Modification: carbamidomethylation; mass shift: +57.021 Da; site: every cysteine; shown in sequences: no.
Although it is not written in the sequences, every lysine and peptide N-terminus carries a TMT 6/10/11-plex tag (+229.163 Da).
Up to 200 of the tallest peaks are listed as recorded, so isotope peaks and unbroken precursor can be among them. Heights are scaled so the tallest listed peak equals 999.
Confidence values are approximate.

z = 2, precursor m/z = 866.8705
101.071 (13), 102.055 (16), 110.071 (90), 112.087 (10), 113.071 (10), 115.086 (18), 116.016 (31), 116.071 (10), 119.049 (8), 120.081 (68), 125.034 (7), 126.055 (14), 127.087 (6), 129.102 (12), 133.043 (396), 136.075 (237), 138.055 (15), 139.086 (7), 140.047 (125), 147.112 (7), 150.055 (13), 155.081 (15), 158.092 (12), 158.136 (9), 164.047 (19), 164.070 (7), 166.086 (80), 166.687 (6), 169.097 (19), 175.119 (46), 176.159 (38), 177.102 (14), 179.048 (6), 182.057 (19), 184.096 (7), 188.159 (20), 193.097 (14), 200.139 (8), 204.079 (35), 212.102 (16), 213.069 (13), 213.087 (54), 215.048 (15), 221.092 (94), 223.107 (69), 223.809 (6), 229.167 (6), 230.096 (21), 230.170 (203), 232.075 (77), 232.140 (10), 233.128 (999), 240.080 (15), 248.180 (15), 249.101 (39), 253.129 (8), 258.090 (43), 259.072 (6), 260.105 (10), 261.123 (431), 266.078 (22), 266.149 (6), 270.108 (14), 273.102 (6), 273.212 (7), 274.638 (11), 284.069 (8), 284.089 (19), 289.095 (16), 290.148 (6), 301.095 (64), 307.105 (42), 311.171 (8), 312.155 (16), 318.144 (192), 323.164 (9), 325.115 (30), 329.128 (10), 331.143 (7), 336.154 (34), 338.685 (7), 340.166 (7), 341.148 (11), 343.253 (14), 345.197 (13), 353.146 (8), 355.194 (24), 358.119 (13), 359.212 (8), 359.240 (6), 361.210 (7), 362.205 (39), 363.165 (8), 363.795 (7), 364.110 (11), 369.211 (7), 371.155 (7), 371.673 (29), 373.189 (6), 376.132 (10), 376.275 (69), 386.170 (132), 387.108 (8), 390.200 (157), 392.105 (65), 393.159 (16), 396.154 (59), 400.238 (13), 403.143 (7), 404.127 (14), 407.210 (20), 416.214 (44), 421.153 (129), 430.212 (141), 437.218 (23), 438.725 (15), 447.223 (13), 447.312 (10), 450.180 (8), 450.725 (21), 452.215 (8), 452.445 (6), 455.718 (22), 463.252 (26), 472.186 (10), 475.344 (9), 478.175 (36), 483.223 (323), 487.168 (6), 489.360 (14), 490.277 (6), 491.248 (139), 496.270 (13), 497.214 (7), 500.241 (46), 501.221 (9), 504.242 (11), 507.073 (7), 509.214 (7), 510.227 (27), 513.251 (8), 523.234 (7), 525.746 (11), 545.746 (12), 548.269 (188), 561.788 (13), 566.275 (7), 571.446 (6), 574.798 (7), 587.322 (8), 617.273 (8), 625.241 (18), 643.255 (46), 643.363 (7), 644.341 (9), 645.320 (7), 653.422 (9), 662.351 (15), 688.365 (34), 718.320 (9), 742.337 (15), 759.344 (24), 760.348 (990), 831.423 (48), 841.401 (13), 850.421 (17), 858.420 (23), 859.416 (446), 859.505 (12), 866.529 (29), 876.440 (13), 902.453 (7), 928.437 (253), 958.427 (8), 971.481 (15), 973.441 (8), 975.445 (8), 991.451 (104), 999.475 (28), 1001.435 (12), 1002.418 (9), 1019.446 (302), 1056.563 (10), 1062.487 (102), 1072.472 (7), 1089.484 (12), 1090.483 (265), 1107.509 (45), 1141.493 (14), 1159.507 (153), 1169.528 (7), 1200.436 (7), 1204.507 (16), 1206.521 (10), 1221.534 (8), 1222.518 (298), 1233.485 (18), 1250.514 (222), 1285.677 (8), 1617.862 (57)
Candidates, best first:
1) CTGPDVCACPYGF 0.99
Modifications: only the fixed ones; Molecular formula: C71[13C]4H110N17[15N]O23S3; Monoisotopic mass: 1731.7258 Da; Precursor mass error: +0.4 ppm; Matched intensity: 71%; Cleavages seen: 12 of 12; Protein: EGF-like domain-containing protein (NEMVEDRAFT_v1g24372, A7SBY7); Residues: 106-118; Organism: Nematostella vectensis; Specificity: one end was not made by the enzyme; Residues the ladder does not order: none
Fragment ions: 233.128 -> int PY-CO, 760.348 -> b5, 859.416 -> b6, 261.123 -> int PY, 133.043 -> imm C(cam), 483.223 -> y4, 1019.446 -> b7, 1222.518 -> a9, 1090.483 -> b8, 136.075 -> imm Y, 1250.514 -> b9, 230.170 -> whole tag, 318.144 -> int PYG, 548.269 -> b3, 390.200 -> b1, 491.248 -> b2, 386.170 -> y3, 421.153 -> int CPY, 991.451 -> a7, 1062.487 -> a8, 221.092 -> int YG, 166.086 -> y1, 232.075 -> int CA, 223.107 -> y2, 120.081 -> imm F, 392.105 -> int CAC, 213.087 -> int PD, 831.423 -> a6, 643.255 -> y5, 258.090 -> int CP, 362.205 -> a1, 478.175 -> int CPYG, 204.079 -> int CA-CO, 463.252 -> a2, 230.096 -> int CP-CO, 312.155 -> int PDV, 742.337 -> b5-H2O, 155.081 -> int GP, 193.097 -> int YG-CO, 270.108 -> int GPD, 841.401 -> b6-H2O, 1001.435 -> b7-H2O, 329.128 -> int ACP, 260.105 -> int VC, 472.186 -> int PDVC, 371.155 -> int TGPD, 1072.472 -> b8-H2O, 331.143 -> int VCA, 645.320 -> b4, 127.087 -> int GP-CO

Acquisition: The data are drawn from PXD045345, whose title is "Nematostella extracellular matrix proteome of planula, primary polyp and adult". This one is from Nematostella vectensis. Experimental condition: material: decellularized mesoglea (extracellular matrix). The protease used was trypsin. Tandem mass spectra were obtained on Q Exactive.